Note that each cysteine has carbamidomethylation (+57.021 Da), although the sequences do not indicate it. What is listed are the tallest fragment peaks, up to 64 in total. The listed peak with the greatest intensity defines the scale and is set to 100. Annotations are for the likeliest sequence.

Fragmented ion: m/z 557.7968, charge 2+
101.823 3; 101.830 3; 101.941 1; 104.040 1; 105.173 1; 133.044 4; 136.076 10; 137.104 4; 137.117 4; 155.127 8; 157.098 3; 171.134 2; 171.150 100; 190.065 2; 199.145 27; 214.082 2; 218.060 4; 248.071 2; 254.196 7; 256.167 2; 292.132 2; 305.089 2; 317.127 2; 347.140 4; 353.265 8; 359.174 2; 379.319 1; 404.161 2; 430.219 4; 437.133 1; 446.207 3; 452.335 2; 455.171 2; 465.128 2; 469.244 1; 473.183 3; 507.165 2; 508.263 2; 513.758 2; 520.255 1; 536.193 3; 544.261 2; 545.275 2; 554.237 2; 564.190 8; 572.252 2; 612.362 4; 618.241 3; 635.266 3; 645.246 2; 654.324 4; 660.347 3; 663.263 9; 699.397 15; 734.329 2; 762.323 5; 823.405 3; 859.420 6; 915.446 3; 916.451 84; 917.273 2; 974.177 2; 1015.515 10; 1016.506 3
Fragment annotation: [(155.127, "y1"), (254.196, "y2"), (353.265, "y3"), (452.335, "y4"), (612.362, "y5"), (699.397, "y6"), (859.420, "y7"), (430.219, "y7²⁺"), (916.451, "y8"), (1015.515, "y9"), (508.263, "y9²⁺"), (199.145, "b2"), (256.167, "b3"), (663.263, "b6"), (762.323, "b7"), (137.117, "y1-H2O"), (645.246, "b6-H2O"), (171.150, "a2"), (635.266, "a6"), (157.098, "int VG"), (190.065, "int GC-CO"), (218.060, "int GC"), (248.071, "int CS"), (317.127, "int VGC"), (347.140, "int SCV"), (359.174, "int CVV"), (404.161, "int VGCS"), (446.207, "int SCVV"), (133.044, "imm. C(cam)")]
Peptide matches:
1) VVGCSCVVVK(+8.01) (secure, 99%)
Explained intensity: 79%
Species: Homo sapiens
Neutral mass: 1113.579 Da
Order not fixed by the main ion series: none

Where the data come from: Material from Homo sapiens was analysed. Sample details: strain: SNU-5; material: cells; health: stomach cancer; fraction: fraction 7. Cleaved with trypsin. Spectra were recorded on Q Exactive using HCD fragmentation.